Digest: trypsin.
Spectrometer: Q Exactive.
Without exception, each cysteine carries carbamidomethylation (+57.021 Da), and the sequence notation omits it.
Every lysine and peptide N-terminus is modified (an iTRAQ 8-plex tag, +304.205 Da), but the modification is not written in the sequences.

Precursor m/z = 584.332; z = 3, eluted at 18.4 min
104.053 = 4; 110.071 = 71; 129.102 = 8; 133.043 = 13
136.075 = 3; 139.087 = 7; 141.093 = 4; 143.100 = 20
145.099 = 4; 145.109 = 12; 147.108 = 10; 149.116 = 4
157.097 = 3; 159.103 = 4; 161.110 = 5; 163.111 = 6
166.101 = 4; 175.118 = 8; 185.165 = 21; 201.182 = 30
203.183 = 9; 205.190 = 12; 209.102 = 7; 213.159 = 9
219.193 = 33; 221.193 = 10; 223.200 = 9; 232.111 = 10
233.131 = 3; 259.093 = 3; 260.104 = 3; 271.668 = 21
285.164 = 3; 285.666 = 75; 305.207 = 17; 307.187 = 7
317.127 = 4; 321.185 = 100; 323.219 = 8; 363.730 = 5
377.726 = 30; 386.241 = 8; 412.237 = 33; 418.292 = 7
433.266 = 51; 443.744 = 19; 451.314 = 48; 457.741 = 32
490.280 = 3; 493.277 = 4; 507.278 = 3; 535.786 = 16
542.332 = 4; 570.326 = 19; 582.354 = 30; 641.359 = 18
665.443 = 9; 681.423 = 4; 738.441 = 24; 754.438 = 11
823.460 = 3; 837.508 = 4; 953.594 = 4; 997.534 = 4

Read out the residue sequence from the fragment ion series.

The precursor's neutral mass is 1749.974 Da, given m/z 584.332 and charge 3+.

Reading the y ions from the C-terminus, with water plus a proton (19.018) as the start:
y1 451.314: +432.296 = K(+304.21)
y2 582.354: +131.040 = M
y3 681.423: +99.069 = V
y4 738.441: +57.018 = G
y5 837.508: +99.067 = V
y6 997.534: +160.026 = C(+57.02)
From the last y ion to the intact peptide (MH+): 753.45 = residues left unassigned

b series read N-terminus first; origin at a proton (1.007):
b1 433.266: +432.259 = Q with the terminal +304.21
b2 570.326: +137.060 = H
b3 641.359: +71.033 = A
b4 754.438: +113.079 = L/I

The spectrum matches QHALCVGVMK, whose calculated mass is 1749.984 Da. Caveat: nothing in these steps tells L from I.

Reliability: 99%
Interpreted peaks:
104.053,imm(M)
110.071,imm(H)
129.102,internal-VG-CO
133.043,imm(C(cam))
157.097,internal-VG
209.102,internal-HA
232.111,internal-CV-CO
260.104,internal-CV
285.666,b2 2+
317.127,internal-CVG
321.185,b3 2+
377.726,b4 2+
433.266,b1
451.314,y1
457.741,b5 2+
507.278,b6 2+
535.786,b7 2+
542.332,a2
570.326,b2
582.354,y2
641.359,b3
681.423,y3
738.441,y4
754.438,b4
837.508,y5
997.534,y6